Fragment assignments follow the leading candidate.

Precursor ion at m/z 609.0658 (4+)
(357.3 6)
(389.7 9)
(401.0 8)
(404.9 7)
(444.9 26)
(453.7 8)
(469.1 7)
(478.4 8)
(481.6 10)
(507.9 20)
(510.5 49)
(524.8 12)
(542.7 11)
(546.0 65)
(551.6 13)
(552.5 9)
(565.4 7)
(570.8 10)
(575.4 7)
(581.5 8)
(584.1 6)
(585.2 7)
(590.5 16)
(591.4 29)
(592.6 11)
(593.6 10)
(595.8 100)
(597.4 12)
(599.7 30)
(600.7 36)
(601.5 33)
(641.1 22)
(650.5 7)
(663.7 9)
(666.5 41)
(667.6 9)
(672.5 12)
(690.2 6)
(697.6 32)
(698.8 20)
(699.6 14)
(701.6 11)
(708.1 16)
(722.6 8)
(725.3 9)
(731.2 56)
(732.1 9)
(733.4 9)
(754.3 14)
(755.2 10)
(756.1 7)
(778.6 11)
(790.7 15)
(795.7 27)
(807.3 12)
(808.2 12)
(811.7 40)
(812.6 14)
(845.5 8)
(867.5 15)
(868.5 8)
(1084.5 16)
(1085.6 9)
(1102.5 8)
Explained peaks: 357.3 [y3]; 389.7 [y8++]; 453.7 [y9++]; 510.5 [y10++]; 546.0 [y11++]; 575.4 [y5-H2O]; 650.5 [y6]; 666.5 [y13++]; 672.5 [b11++]; 708.1 [b12++]; 731.2 [y14++]; 778.6 [y8]; 795.7 [y15++]; 1084.5 [b9-H2O]; 1085.6 [b9-H2O isotope]; 1102.5 [b9]
Candidates, best first:
- EFHLESTEELQALQGAGVHPLK, 99%
Elemental formula: C108H169N29O35 | Monoisotopic mass: 2432.2336 Da | Precursor mass error: +0.2 ppm | Explained intensity: 31% | Cleavages seen: 9 of 21 | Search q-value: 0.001 | Neutral mass: 2432.234 Da | Order not shown by the fragments: E1-T7, L10-Q11, G15-A16, G17-H19, P20-K22

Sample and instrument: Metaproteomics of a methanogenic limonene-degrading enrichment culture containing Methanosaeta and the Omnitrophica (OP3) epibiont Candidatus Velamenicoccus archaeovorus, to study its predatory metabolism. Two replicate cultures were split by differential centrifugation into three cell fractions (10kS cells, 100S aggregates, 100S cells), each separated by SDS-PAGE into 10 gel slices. Recorded for this sample: run type: fraction series; organism: Methanosaeta and Candidatus Velamenicoccus archaeovorus (enrichment culture); material: cells; medium: methanogenic medium with limonene as carbon source; fraction: gel slice 10. The digest was prepared with trypsin. Run on LTQ Orbitrap Velos, fragmented with CID. Fragment m/z values are accurate only to about 0.5.